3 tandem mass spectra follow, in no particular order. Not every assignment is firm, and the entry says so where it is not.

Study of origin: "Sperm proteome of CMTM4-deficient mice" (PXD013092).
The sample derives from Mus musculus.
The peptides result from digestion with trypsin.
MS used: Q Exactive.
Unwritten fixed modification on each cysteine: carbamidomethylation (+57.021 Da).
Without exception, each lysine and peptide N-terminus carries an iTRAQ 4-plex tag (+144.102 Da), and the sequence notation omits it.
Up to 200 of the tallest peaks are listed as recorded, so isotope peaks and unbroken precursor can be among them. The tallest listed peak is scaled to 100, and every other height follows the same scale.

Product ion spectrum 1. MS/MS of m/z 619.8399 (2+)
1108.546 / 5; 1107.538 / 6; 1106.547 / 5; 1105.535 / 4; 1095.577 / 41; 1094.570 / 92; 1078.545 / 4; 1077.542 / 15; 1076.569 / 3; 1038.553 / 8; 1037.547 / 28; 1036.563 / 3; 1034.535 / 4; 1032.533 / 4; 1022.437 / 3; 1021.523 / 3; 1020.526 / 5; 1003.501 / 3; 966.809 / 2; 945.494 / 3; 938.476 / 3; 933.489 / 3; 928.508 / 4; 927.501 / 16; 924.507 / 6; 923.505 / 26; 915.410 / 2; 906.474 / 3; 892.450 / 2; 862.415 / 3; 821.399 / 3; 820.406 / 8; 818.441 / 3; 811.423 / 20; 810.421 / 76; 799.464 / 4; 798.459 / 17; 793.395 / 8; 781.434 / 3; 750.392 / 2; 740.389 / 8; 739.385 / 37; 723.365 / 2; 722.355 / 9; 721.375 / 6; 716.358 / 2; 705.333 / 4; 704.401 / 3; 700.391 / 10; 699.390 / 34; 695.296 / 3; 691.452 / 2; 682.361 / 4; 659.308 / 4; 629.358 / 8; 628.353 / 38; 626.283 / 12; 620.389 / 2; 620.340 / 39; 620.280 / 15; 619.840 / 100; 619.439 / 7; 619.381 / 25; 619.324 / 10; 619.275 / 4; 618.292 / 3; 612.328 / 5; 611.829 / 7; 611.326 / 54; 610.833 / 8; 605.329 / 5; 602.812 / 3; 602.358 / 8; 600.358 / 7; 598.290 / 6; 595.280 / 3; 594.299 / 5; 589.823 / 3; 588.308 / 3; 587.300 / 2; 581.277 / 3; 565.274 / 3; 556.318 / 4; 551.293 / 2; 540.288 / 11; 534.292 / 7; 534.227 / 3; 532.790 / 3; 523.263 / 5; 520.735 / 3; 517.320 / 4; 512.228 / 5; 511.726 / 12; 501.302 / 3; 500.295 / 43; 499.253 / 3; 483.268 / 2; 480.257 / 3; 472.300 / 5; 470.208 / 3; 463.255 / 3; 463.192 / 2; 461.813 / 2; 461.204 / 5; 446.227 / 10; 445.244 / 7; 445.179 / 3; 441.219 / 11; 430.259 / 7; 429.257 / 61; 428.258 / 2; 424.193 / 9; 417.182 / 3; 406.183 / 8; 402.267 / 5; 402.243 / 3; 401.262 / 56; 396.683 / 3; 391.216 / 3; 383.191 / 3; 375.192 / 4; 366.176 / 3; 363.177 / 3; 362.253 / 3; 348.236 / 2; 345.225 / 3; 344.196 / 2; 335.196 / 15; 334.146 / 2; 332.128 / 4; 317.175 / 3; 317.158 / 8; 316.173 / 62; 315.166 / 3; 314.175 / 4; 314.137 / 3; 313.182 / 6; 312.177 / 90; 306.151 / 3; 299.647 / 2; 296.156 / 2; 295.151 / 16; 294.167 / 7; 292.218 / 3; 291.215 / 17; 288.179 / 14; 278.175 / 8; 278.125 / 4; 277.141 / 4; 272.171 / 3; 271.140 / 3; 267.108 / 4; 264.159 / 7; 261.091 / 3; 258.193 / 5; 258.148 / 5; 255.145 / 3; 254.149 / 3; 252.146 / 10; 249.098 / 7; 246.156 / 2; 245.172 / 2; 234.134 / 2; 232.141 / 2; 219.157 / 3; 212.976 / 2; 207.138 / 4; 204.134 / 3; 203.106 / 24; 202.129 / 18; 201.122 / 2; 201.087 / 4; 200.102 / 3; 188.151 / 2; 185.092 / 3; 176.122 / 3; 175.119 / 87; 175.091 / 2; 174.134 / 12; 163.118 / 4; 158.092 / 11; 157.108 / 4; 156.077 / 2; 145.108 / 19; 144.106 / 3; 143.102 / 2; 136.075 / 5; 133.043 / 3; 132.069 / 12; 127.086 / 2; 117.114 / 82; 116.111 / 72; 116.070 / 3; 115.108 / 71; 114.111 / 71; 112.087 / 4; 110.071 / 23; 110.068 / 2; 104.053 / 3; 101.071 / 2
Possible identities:
- GNLAQAVEHR: 99%
Calculated monoisotopic mass: 1237.6649 Da | Source protein: Golgb1 protein (Golgb1, B2RWW2) | Location: 2049-2058 | Stretches of unproven order: none
Assignments:
101.071	imm(Q)
110.071	imm(H)
112.087	imm(R-NH3)
114.111	tag reporter
115.108	tag reporter
116.111	tag reporter
117.114	tag reporter
145.108	cleaved tag
157.108	y1-H2O
158.092	y1-NH3
174.134	a1
175.119	y1
176.122	y1 isotope
200.102	AQ internal
202.129	b1
249.098	EH-H2O internal
267.108	EH internal
271.140	AQA internal
288.179	a2
294.167	y2-H2O
295.151	y2-NH3
296.156	y2-NH3 isotope
312.177	y2
313.182	y2 isotope
316.173	b2
317.175	b2 isotope
366.176	VEH internal
401.262	a3
402.267	a3 isotope
424.193	y3-NH3
429.257	b3
430.259	b3 isotope
441.219	y3
472.300	a4
483.268	b4-NH3
500.295	b4
501.302	b4 isotope
523.263	y4-NH3
540.288	y4
594.299	y5-NH3
600.358	a5
610.833	precursor-H2O++
611.326	y5
612.328	y5 isotope
619.840	precursor++
620.340	precursor++ isotope
628.353	b5
629.358	b5 isotope
682.361	b6-NH3
699.390	b6
700.391	b6 isotope
721.375	y6-H2O
722.355	y6-NH3
723.365	y6-NH3 isotope
739.385	y6
740.389	y6 isotope
781.434	b7-NH3
793.395	y7-NH3
798.459	b7
799.464	b7 isotope
810.421	y7
811.423	y7 isotope
906.474	y8-NH3
923.505	y8
924.507	y8 isotope
927.501	b8
928.508	b8 isotope
1020.526	y9-NH3
1021.523	y9-NH3 isotope
1037.547	y9
1038.553	y9 isotope

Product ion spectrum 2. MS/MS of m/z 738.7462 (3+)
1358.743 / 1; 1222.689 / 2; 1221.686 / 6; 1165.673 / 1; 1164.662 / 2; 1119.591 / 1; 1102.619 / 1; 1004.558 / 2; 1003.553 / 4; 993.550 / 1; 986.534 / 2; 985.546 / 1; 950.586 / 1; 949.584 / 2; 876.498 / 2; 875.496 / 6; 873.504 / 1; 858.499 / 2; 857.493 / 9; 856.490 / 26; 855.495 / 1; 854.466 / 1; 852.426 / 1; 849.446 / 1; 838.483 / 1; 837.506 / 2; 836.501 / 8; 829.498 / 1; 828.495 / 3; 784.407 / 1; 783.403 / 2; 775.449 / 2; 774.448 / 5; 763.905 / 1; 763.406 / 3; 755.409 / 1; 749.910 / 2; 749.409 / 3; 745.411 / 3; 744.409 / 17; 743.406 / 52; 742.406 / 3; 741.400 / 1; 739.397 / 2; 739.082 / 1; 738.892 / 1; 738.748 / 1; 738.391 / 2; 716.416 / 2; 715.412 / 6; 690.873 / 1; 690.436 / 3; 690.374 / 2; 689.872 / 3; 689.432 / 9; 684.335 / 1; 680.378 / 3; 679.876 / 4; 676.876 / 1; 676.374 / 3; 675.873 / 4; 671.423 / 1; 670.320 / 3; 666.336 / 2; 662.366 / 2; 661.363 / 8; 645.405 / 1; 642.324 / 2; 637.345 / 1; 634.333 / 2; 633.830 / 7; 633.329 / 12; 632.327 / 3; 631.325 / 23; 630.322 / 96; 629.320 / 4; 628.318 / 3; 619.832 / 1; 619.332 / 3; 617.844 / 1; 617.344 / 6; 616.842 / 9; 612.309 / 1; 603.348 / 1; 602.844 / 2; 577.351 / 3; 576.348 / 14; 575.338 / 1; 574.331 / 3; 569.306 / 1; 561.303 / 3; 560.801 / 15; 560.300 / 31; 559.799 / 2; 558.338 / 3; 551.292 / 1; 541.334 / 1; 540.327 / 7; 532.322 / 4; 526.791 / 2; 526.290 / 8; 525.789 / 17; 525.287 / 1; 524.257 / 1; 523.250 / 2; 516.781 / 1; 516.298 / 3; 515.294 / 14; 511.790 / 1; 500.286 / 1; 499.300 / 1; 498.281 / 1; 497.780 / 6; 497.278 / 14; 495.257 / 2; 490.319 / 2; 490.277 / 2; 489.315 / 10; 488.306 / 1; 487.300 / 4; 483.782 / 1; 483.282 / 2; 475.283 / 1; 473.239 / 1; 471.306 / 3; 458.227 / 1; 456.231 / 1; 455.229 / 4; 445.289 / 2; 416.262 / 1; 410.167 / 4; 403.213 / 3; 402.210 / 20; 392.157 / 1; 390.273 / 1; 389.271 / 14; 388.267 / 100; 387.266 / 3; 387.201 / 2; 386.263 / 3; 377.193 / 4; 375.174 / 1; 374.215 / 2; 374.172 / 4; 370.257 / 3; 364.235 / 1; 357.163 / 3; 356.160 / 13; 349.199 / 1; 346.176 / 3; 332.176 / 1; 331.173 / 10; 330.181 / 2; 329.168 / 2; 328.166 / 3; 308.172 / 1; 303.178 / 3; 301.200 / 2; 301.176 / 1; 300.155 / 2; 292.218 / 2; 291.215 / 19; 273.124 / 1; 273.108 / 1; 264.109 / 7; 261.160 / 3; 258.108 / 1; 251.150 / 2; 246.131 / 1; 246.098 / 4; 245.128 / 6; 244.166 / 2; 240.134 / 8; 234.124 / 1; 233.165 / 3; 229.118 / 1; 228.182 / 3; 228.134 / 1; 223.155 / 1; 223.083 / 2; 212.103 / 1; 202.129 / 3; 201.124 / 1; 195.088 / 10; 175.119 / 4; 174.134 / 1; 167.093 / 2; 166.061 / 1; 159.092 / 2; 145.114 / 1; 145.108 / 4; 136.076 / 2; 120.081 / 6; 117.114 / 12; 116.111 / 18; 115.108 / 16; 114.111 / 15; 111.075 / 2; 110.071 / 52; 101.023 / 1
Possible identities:
- ENEIILHETKALEDK: 80%
Assignments:
110.071	imm(H)
111.075	imm(H) isotope
114.111	tag reporter
115.108	tag reporter
116.111	tag reporter
117.114	tag reporter
145.108	cleaved tag
291.215	y1
292.218	y1 isotope
364.235	ILH internal
445.289	TKA internal
487.300	y6-H2O++
497.278	b7++
497.780	b7++ isotope
498.281	b7++ 2nd isotope
574.331	ETKA internal
575.338	ETKA internal isotope
612.309	b4-H2O
630.322	b4
631.325	b4 isotope
632.327	b4 2nd isotope
679.876	y9++
680.378	y9++ isotope
715.412	a5
716.416	a5 isotope
738.748	precursor+++
739.082	precursor+++ isotope
743.406	b5
744.409	b5 isotope
745.411	b5 2nd isotope
828.495	a6
829.498	a6 isotope
838.483	b6-H2O
856.490	b6
857.493	b6 isotope
858.499	b6 2nd isotope
993.550	b7
1221.686	y8
1222.689	y8 isotope
1358.743	y9

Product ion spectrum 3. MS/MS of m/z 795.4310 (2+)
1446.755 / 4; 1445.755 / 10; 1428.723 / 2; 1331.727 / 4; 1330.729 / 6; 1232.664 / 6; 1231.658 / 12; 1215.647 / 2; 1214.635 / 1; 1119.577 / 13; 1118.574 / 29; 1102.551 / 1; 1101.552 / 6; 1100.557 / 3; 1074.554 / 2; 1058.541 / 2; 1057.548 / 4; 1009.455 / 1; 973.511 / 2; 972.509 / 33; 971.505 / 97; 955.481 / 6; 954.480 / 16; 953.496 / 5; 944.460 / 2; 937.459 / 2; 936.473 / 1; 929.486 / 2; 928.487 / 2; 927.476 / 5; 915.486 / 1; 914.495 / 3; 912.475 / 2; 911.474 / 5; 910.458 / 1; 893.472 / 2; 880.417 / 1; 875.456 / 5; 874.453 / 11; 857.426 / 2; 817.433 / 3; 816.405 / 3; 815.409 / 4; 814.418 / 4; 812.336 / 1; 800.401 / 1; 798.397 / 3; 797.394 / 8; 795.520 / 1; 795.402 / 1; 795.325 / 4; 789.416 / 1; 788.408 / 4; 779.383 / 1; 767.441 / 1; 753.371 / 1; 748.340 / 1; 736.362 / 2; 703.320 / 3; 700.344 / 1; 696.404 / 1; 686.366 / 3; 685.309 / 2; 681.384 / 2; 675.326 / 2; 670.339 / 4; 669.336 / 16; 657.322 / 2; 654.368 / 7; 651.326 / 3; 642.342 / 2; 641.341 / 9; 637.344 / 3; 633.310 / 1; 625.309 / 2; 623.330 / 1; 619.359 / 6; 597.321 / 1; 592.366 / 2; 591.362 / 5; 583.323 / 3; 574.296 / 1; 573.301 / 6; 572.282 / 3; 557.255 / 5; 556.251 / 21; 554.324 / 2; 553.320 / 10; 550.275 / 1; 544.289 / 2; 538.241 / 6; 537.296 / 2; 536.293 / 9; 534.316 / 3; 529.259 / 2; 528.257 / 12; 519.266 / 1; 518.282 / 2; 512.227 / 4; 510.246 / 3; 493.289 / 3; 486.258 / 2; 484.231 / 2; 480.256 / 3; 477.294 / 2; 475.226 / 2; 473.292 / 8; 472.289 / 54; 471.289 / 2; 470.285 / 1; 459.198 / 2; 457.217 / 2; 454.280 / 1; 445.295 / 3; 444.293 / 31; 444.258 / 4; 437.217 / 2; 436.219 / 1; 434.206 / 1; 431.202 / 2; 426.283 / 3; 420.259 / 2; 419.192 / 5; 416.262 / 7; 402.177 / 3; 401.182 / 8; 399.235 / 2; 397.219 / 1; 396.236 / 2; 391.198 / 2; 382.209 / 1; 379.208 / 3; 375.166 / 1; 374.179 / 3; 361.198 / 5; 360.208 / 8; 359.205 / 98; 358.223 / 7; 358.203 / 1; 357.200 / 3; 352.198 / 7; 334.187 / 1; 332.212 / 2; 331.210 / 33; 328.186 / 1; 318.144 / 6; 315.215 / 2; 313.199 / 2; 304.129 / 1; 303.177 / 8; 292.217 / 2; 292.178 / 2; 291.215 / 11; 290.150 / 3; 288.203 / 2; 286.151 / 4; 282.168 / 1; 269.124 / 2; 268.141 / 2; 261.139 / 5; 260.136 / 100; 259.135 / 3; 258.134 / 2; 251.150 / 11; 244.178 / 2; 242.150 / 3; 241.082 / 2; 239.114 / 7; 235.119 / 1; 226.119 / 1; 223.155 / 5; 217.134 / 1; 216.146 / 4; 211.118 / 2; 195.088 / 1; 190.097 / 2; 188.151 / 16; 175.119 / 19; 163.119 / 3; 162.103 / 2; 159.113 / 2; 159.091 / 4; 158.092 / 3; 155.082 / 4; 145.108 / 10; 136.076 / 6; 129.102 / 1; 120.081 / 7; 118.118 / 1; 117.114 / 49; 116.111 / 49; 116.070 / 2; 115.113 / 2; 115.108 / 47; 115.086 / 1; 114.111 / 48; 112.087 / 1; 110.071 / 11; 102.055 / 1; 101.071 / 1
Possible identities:
- DVLFPGYTHLQR: 99%
Calculated monoisotopic mass: 1588.8484 Da | Source protein: Argininosuccinate lyase (Asl, Q91YI0) | Location: 152-163 | Stretches of unproven order: none
Assignments:
101.071	imm(Q)
110.071	imm(H)
112.087	imm(R-NH3)
114.111	tag reporter
115.108	tag reporter
115.113	tag reporter
116.111	tag reporter
117.114	tag reporter
118.118	tag reporter isotope
120.081	imm(F)
136.076	imm(Y)
145.108	cleaved tag
155.082	PG internal
158.092	y1-NH3
175.119	y1
211.118	TH-CO internal
223.155	HL-CO internal
239.114	TH internal
242.150	LQ internal
251.150	HL internal
260.136	b1
261.139	b1 isotope
286.151	y2-NH3
303.177	y2
318.144	PGY internal
331.210	a2
332.212	a2 isotope
334.187	THL-H2O internal
352.198	THL internal
359.205	b2
360.208	b2 isotope
379.208	HLQ internal
399.235	y3-NH3
402.177	YTH internal
416.262	y3
419.192	PGYT internal
444.293	a3
445.295	a3 isotope
454.280	b3-H2O
459.198	GYTH internal
472.289	b3
473.292	b3 isotope
480.256	THLQ internal
486.258	y8++
536.293	y4-NH3
537.296	y4-NH3 isotope
553.320	y4
554.324	y4 isotope
556.251	PGYTH internal
557.255	PGYTH internal isotope
591.362	a4
592.366	a4 isotope
619.359	b4
637.344	y5-NH3
654.368	y5
669.336	PGYTHL internal
670.339	PGYTHL internal isotope
800.401	y6-NH3
817.433	y6
857.426	y7-NH3
874.453	y7
875.456	y7 isotope
953.496	y8-H2O
954.480	y8-NH3
955.481	y8-NH3 isotope
971.505	y8
972.509	y8 isotope
973.511	y8 2nd isotope
1100.557	y9-H2O
1101.552	y9-NH3
1102.551	y9-NH3 isotope
1118.574	y9
1119.577	y9 isotope
1214.635	y10-NH3
1215.647	y10-NH3 isotope
1231.658	y10
1232.664	y10 isotope
1330.729	y11
1331.727	y11 isotope